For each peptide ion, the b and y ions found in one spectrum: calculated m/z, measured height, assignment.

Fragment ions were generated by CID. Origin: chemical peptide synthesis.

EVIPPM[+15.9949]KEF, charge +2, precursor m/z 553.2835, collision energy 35
166.086=0.039 [y1]
229.118=0.191 [b2]
295.129=0.015 [y2]
334.160=0.004 [y5 2+]
342.202=0.236 [b3]
382.686=0.803 [y6 2+]
406.223=0.014 [b7 2+]
423.224=0.032 [y3]
439.228=0.137 [y7 2+]
439.255=0.137 [b4]
470.744=0.103 [b8 2+]
536.308=0.027 [b5]
570.259=0.004 [y4]
667.312=0.036 [y5]
683.343=0.024 [b6]
764.365=1.000 [y6]
811.438=0.023 [b7]
877.449=0.055 [y7]
940.481=0.124 [b8]
976.517=0.002 [y8]

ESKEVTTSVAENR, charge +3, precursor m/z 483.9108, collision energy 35
173.092=0.011 [b3 2+]
175.119=0.028 [y1]
209.606=0.006 [y3 2+]
217.082=0.004 [b2]
245.124=0.103 [y4 2+]
287.148=0.001 [b5 2+]
289.162=0.305 [y2]
294.659=0.146 [y5 2+]
338.175=0.167 [y6 2+]
345.177=0.021 [b3]
388.195=0.029 [b7 2+]
388.698=0.178 [y7 2+]
418.204=0.598 [y3]
431.711=0.160 [b8 2+]
439.222=0.041 [y8 2+]
474.219=0.031 [b4]
488.757=0.009 [y9 2+]
489.242=1.000 [y4]
516.764=0.310 [b10 2+]
553.278=0.001 [y10 2+]
573.288=0.036 [b5]
581.285=0.063 [b11 2+]
588.310=0.261 [y5]
617.325=0.025 [y11 2+]
638.307=0.038 [b12 2+]
660.841=0.006 [y12 2+]
674.336=0.047 [b6]
675.342=0.147 [y6]
775.383=0.056 [b7]
776.390=0.045 [y7]
862.415=0.071 [b8]
877.437=0.001 [y8]
961.484=0.020 [b9]

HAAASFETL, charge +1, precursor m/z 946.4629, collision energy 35
280.140=0.045 [b3]
351.178=0.135 [b4]
438.210=0.097 [b5]
509.261=0.013 [y4]
585.278=0.305 [b6]
596.293=0.016 [y5]
667.330=0.029 [y6]
714.321=1.000 [b7]
738.367=0.179 [y7]
809.404=0.066 [y8]
815.368=0.965 [b8]

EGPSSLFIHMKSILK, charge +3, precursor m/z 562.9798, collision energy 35
187.071=0.006 [b2]
187.144=0.006 [y3 2+]
230.660=0.002 [y4 2+]
260.197=0.011 [y2]
284.124=0.009 [b3]
294.708=0.013 [y5 2+]
360.228=0.052 [y6 2+]
371.156=0.011 [b4]
373.281=0.008 [y3]
428.757=0.276 [y7 2+]
458.188=0.007 [b5]
460.313=0.044 [y4]
484.745=0.009 [b9 2+]
485.299=0.185 [y8 2+]
558.834=0.133 [y9 2+]
571.272=0.005 [b6]
588.408=0.025 [y5]
614.313=0.080 [b11 2+]
615.376=1.000 [y10 2+]
657.829=0.027 [b12 2+]
658.892=0.495 [y11 2+]
702.408=0.223 [y12 2+]
714.371=0.014 [b13 2+]
718.341=0.020 [b7]
719.448=0.054 [y6]
750.934=0.073 [y13 2+]
770.913=0.058 [b14 2+]
779.445=0.031 [y14 2+]
831.425=0.004 [b8]
856.507=0.035 [y7]
968.484=0.002 [b9]
969.591=0.005 [y8]
1099.524=0.004 [b10]
1116.660=0.001 [y9]
1314.651=0.001 [b12]

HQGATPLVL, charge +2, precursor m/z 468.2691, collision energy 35
132.102=0.001 [y1]
231.170=0.032 [y2]
248.119=0.001 [b5 2+]
266.125=0.001 [b2]
296.646=0.003 [b6 2+]
323.146=0.001 [b3]
353.188=0.039 [b7 2+]
394.183=0.050 [b4]
402.722=1.000 [b8 2+]
441.307=0.043 [y4]
495.231=0.046 [b5]
542.355=0.004 [y5]
592.284=0.001 [b6]
613.392=0.001 [y6]
670.413=0.001 [y7]
705.368=0.117 [b7]
804.436=0.108 [b8]